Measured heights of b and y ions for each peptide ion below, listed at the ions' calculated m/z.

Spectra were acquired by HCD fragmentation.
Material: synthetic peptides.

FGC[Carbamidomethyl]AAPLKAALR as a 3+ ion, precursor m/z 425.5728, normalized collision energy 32
> m/z: 175.119 Int.: 0.130 y1
> m/z: 205.097 Int.: 0.130 b2
> m/z: 279.690 Int.: 0.040 y5^2
> m/z: 288.203 Int.: 0.030 y2
> m/z: 336.232 Int.: 0.030 y6^2
> m/z: 359.240 Int.: 0.110 y3
> m/z: 365.128 Int.: 0.060 b3
> m/z: 384.758 Int.: 0.620 y7^2
> m/z: 420.277 Int.: 0.270 y8^2
> m/z: 430.277 Int.: 0.450 y4
> m/z: 436.165 Int.: 0.020 b4
> m/z: 455.795 Int.: 0.120 y9^2
> m/z: 507.202 Int.: 0.040 b5
> m/z: 535.811 Int.: 0.160 y10^2
> m/z: 558.372 Int.: 0.390 y5
> m/z: 564.321 Int.: 0.330 y11^2
> m/z: 604.255 Int.: 0.010 b6
> m/z: 671.456 Int.: 0.160 y6
> m/z: 768.509 Int.: 1.000 y7
> m/z: 839.546 Int.: 0.190 y8
> m/z: 910.583 Int.: 0.160 y9

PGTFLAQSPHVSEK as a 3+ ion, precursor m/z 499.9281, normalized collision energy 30
> m/z: 147.113 Int.: 0.725 y1
> m/z: 155.081 Int.: 0.688 b2
> m/z: 256.129 Int.: 0.413 b3
> m/z: 276.155 Int.: 0.088 y2
> m/z: 300.161 Int.: 0.213 y5^2
> m/z: 348.687 Int.: 0.387 y6^2
> m/z: 363.187 Int.: 0.413 y3
> m/z: 392.203 Int.: 0.162 y7^2
> m/z: 403.198 Int.: 0.312 b4
> m/z: 456.233 Int.: 0.162 y8^2
> m/z: 462.256 Int.: 0.350 y4
> m/z: 491.751 Int.: 0.525 y9^2
> m/z: 516.282 Int.: 0.425 b5
> m/z: 518.764 Int.: 0.088 b10^2
> m/z: 548.293 Int.: 0.425 y10^2
> m/z: 587.319 Int.: 0.175 b6
> m/z: 599.315 Int.: 0.262 y5
> m/z: 621.828 Int.: 0.175 y11^2
> m/z: 672.351 Int.: 0.125 y12^2
> m/z: 676.336 Int.: 0.112 b13^2
> m/z: 696.367 Int.: 1.000 y6
> m/z: 700.862 Int.: 0.137 y13^2
> m/z: 715.377 Int.: 0.088 b7
> m/z: 783.400 Int.: 0.800 y7
> m/z: 911.458 Int.: 0.375 y8
> m/z: 982.495 Int.: 0.737 y9
> m/z: 1095.579 Int.: 0.200 y10

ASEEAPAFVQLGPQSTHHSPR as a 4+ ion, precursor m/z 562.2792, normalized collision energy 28
> m/z: 159.076 Int.: 0.073 b2
> m/z: 175.119 Int.: 0.031 y1
> m/z: 272.172 Int.: 0.052 y2
> m/z: 288.119 Int.: 0.010 b3
> m/z: 349.509 Int.: 0.031 y9^3
> m/z: 359.204 Int.: 0.083 y3
> m/z: 368.516 Int.: 0.010 y10^3
> m/z: 406.211 Int.: 0.052 y11^3
> m/z: 411.204 Int.: 0.010 y7^2
> m/z: 417.162 Int.: 0.052 b4
> m/z: 448.897 Int.: 0.010 y12^3
> m/z: 481.920 Int.: 0.042 y13^3
> m/z: 488.199 Int.: 0.094 b5
> m/z: 496.263 Int.: 0.073 y4
> m/z: 523.760 Int.: 0.312 y9^2
> m/z: 552.271 Int.: 1.000 y10^2
> m/z: 586.973 Int.: 0.219 y16^3
> m/z: 608.813 Int.: 0.625 y11^2
> m/z: 610.652 Int.: 0.052 y17^3
> m/z: 633.322 Int.: 0.052 y5
> m/z: 656.289 Int.: 0.135 b7
> m/z: 672.842 Int.: 0.292 y12^2
> m/z: 722.376 Int.: 0.146 y13^2
> m/z: 734.369 Int.: 0.031 y6
> m/z: 795.910 Int.: 0.062 y14^2
> m/z: 803.357 Int.: 0.292 b8
> m/z: 821.401 Int.: 0.042 y7
> m/z: 831.429 Int.: 0.042 y15^2
> m/z: 879.955 Int.: 0.052 y16^2
> m/z: 902.425 Int.: 0.062 b9
> m/z: 915.474 Int.: 0.010 y17^2
> m/z: 1030.484 Int.: 0.052 b10
> m/z: 1103.534 Int.: 0.010 y10

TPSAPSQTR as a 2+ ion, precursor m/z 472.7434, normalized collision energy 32
> m/z: 175.119 Int.: 0.080 y1
> m/z: 199.108 Int.: 0.210 b2
> m/z: 276.167 Int.: 0.010 y2
> m/z: 286.140 Int.: 0.070 b3
> m/z: 294.659 Int.: 0.290 y5^2
> m/z: 330.177 Int.: 0.040 y6^2
> m/z: 357.177 Int.: 0.080 b4
> m/z: 404.225 Int.: 0.020 y3
> m/z: 422.220 Int.: 0.390 y8^2
> m/z: 491.257 Int.: 0.100 y4
> m/z: 588.310 Int.: 1.000 y5
> m/z: 659.347 Int.: 0.300 y6
> m/z: 746.379 Int.: 0.710 y7
> m/z: 843.432 Int.: 0.070 y8